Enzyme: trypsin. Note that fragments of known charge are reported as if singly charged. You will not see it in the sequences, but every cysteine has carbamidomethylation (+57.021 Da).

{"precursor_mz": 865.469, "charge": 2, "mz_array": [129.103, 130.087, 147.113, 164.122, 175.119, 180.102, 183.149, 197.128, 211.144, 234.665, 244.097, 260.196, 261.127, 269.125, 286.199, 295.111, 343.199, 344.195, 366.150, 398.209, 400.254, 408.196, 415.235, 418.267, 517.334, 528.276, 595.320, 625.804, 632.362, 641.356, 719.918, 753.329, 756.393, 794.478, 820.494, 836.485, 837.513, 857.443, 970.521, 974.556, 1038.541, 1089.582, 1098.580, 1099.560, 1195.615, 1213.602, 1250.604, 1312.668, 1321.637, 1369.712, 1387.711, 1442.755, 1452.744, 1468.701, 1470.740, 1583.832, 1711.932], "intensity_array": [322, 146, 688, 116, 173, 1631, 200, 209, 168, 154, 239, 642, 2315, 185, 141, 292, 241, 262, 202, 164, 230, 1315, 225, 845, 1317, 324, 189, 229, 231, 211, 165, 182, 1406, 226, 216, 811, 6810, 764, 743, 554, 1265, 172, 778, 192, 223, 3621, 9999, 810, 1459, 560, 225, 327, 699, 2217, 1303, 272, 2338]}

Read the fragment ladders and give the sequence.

With a charge of 2+, the precursor at m/z 865.469 amounts to 1728.923 Da as a neutral molecule.

y ladder from the C-terminus, baseline water + proton = 19.018:
y1 147.113: +128.095 = K
y2 260.196: +113.083 = L/I
y4 418.267: +158.071 = a gap, perhaps A + S, or G + T
y5 517.334: +99.067 = V
y6 632.362: +115.028 = D
y? 974.556: +342.194 = a gap, perhaps R + W
y? 1089.582: +115.026 = D
Last y -> MH+ (whole peptide): 640.35 = an unassigned stretch

b ladder from the N-terminus, baseline proton = 1.007:
b? 528.276: +527.269 = an unassigned stretch
b? 641.356: +113.080 = L/I
b? 756.393: +115.037 = D
b? 857.443: +101.050 = T
b? 970.521: +113.078 = L/I
b? 1098.580: +128.059 = Q
b? 1213.602: +115.022 = D
b? 1312.668: +99.066 = V
b? 1470.740: +158.072 = a gap, perhaps A + S, or G + T
b? 1583.832: +113.092 = L/I
Final b -> MH+ less water: 128.09 = K

Sequence with mass gaps: [527.269]LDTLQDV[158.072]LK. Each L may be isoleucine.

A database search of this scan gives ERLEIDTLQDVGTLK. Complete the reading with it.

527.269 Da is ERLE, whose residues add up to 527.270.
158.072 Da is GT, whose residues add up to 158.069.
The peptide's calculated mass is 1728.926 Da.

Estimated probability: 99%
Explained peaks: 129.103: y1-H2O, 130.087: y1-NH3, 147.113: y1, 260.196: y2, 269.125: b2-NH3, 343.199: int TLQ, 400.254: y4-H2O, 418.267: y4, 517.334: y5, 528.276: b4, 632.362: y6, 641.356: b5, 756.393: b6, 857.443: b7, 970.521: b8, 974.556: y9, 1089.582: y10, 1098.580: b9, 1195.615: b10-H2O, 1213.602: b10, 1312.668: b11, 1369.712: b12, 1442.755: a13, 1452.744: b13-H2O, 1470.740: b13, 1583.832: b14